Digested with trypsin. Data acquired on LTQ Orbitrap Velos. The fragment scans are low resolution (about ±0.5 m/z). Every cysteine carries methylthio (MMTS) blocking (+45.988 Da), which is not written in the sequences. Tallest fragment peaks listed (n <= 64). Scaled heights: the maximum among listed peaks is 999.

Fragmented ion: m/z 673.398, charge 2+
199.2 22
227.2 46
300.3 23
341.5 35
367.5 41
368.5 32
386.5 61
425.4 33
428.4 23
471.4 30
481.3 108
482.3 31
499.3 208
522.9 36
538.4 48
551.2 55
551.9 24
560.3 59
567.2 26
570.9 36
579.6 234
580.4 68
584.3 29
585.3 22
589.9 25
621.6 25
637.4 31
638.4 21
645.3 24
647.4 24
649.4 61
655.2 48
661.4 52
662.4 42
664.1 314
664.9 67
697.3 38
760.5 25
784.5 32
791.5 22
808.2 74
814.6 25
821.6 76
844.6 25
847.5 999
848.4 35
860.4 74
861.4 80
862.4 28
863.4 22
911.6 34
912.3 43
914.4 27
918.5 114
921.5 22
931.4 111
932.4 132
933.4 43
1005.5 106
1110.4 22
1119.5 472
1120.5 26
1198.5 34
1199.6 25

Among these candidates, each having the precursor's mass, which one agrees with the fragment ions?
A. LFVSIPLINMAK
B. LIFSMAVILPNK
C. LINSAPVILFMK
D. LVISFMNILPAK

Option C. b and y ion matches: 2 for A, 6 for B, 14 for C and 7 for D.

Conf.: 99%
Fragment matches:
199.2,a2
227.2,b2
481.3,b5-H2O
499.3,b5
538.4,y4
664.1,p-H2O^2
791.5,b8-NH3
847.5,y7
848.4,y7+i
918.5,y8
921.5,b9
1005.5,y9
1119.5,y10
1120.5,y10+i